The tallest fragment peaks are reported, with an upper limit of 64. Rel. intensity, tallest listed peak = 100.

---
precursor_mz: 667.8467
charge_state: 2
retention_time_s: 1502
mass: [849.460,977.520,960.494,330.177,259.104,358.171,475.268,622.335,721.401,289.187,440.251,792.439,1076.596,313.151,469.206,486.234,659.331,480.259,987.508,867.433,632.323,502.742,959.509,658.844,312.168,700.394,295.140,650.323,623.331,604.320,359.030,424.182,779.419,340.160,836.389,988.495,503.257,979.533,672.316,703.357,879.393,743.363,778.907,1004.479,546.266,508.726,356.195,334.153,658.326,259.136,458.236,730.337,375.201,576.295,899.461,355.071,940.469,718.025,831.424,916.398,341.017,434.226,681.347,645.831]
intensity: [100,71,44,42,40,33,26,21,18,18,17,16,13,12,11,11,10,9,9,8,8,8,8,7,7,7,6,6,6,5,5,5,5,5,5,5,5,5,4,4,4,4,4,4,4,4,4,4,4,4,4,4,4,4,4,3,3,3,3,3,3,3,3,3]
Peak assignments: y(3) (289.187); y(4) (475.268); y(5) (622.335); y(6) (721.401); y(7) (792.439); y(8) (849.460); y(9) (977.520); y(10) (1076.596); b(3) (259.104); b(4) (358.171); b(5) (486.234); y(4)-NH3 (458.236); y(9)-NH3 (960.494); b(4)-H2O (340.160); b(5)-NH3 (469.206); a(4) (330.177); prec-H2O++ (658.844); prec-NH3++ (659.331); int FW (334.153); int VQGA (356.195); int GAVF (375.201)
Call: GSNVQGAVFWAAK
Assignment confidence: secure, 99%
Chemical formula: C61H91N17O17; Intensity explained: 68%; Precursor neutral mass: 1333.679 Da; Order not shown by the fragments: G1-N3, A11-K13

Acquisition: The sample was taken from Myxococcus xanthus DK 1622. Conditions of this sample: strain: DK1622 background; material: cells. The proteins underwent trypsin digestion. MS2 spectra: HCD, acquired on Orbitrap Exploris 480.